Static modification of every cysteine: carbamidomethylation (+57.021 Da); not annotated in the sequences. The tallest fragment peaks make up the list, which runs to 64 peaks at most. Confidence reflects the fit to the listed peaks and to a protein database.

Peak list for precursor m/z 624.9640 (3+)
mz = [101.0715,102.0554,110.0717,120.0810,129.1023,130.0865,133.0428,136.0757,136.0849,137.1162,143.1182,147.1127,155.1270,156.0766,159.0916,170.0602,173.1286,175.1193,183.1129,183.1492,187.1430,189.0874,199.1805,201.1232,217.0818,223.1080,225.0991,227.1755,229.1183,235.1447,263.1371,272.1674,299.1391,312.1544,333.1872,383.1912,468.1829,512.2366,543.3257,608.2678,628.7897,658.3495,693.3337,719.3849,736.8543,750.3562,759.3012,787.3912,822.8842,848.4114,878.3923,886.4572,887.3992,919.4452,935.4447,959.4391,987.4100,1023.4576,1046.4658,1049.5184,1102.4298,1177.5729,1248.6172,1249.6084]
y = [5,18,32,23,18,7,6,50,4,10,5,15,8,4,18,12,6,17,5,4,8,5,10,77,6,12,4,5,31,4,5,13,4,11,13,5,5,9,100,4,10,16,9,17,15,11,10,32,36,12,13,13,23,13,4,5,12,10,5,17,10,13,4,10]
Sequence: VEGN[+0.9840]SHAQYVEDPITGR (confidence 0.99)
Modified residues: deamidation on N4
Mass error: +2.8 ppm
Explained intensity: 63%
Source protein: Tumor protein 63 (TP63, Q9H3D4)
Residues: 267-283
Species: Homo sapiens
Residues the ladder does not order: G3-N4, P13-I14, T15-G16
Matched peaks: [(543.3257, "y5"), (201.1232, "a2"), (136.0757, "Y immonium"), (822.8842, "y15++"), (110.0717, "H immonium"), (787.3912, "y7"), (229.1183, "b2"), (887.3992, "y16++"), (102.0554, "E immonium"), (175.1193, "y1"), (1049.5184, "y9"), (658.3495, "y6"), (736.8543, "y13++"), (272.1674, "y5++"), (333.1872, "y3"), (1177.5729, "y10"), (886.4572, "y8"), (878.3923, "y16-H2O++"), (987.4100, "b9"), (693.3337, "y12++"), (101.0715, "Q immonium"), (263.1371, "internal YV"), (1248.6172, "y11"), (608.2678, "b11++"), (225.0991, "internal SH"), (235.1447, "internal YV-CO")]

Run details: Species sampled: Homo sapiens. Sample details: material: formalin-fixed paraffin-embedded tumor tissue; clinical group: diffuse large B-cell lymphoma; mixed: patient tumor and super-SILAC cell line standard; extract: tryptic peptides, strong anion exchange fractionation. The digesting enzyme was trypsin. Ions fragmented via HCD.